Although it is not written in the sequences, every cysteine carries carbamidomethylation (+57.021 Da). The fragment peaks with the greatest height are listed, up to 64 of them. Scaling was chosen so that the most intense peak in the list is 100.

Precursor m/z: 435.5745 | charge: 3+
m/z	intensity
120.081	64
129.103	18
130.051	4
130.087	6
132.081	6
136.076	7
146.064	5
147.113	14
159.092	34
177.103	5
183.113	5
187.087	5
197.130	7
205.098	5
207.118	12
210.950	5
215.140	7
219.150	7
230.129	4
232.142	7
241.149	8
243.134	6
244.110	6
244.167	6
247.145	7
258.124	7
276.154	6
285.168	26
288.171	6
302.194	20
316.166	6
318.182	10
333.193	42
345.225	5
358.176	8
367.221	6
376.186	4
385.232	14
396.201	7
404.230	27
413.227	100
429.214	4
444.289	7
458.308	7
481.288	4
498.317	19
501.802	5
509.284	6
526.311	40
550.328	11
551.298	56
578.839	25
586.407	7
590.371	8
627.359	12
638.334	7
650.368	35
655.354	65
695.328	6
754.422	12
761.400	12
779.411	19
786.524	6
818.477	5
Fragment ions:
413.227 b3
655.354 b5
120.081 immonium F
551.298 y4
333.193 y2
526.311 b4
650.368 y5
159.092 immonium W
404.230 y3
285.168 b2
498.317 a4
779.411 y6
129.103 y1-H2O
385.232 a3
147.113 y1
754.422 b6
627.359 a5
761.400 y6-H2O
207.118 b3^2
318.182 VFA internal
358.176 EVF-H2O internal
396.201 b3-NH3
219.150 VF-CO internal
215.140 LE-CO internal
247.145 VF internal
258.124 AW internal
316.166 y2-NH3
243.134 LE internal
276.154 y4^2
130.087 y1-NH3
509.284 b4-NH3
376.186 EVF internal
230.129 AW-CO internal
Assignment: RQQLEVFAWK 99%
Modified residues: none
Theoretical neutral mass: 1303.7037 Da
Matched intensity: 76%
Taxon: Homo sapiens

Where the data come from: Organism: Homo sapiens. The fragments were produced by HCD.